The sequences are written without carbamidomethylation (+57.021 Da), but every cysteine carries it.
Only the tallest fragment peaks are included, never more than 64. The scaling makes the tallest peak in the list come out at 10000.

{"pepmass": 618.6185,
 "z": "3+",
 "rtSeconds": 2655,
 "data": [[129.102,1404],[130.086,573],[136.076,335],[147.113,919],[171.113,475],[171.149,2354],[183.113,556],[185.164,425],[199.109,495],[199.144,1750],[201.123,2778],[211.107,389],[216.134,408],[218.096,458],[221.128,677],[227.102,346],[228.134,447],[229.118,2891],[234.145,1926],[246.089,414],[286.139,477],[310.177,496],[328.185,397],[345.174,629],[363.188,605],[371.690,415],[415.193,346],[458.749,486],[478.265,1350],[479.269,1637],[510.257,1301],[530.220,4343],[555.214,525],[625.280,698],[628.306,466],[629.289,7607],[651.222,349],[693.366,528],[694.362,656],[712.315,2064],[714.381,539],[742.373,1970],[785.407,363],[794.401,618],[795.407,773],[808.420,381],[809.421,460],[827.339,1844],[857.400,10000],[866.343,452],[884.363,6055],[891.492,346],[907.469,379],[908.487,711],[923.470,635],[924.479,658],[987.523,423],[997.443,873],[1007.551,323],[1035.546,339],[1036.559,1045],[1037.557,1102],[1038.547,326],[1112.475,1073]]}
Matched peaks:
147.113  y1
234.145  y2
363.188  y3
510.257  y4
625.280  y5
712.315  y6
827.339  y7
884.363  y8
997.443  y9
1112.475  y10
415.193  b3
530.220  b4
629.289  b5
742.373  b6
371.690  b6(2+)
857.400  b7
129.102  y1-H2O
130.086  y1-NH3
216.134  y2-H2O
345.174  y3-H2O
714.381  a6
171.113  int(LG)
201.123  int(LD-CO)
229.118  int(LD)
286.139  int(DLG)
328.185  int(DVL)
Match: REEDVLDLGDSDFESK, 0.99
Molecular formula: C77H120N20O33
Error: +0.5 ppm
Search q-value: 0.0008
Protein match: Protein disulfide-isomerase (PSYICH_LOCUS4166, A0A9P0CMB4)
Species: Psylliodes chrysocephalus
Measured neutral mass: 1852.834 Da
Residues the ladder does not order: R1-E3

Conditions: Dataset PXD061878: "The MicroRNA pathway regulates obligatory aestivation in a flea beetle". Derived from Psylliodes chrysocephalus. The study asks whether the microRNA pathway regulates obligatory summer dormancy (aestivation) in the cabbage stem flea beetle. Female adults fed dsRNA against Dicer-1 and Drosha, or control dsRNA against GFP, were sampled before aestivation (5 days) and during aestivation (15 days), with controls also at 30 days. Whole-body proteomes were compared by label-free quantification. Recorded for this sample: material: whole body, adult females (pool of 4). Proteolysis was carried out with trypsin. Measured on Q Exactive (HCD).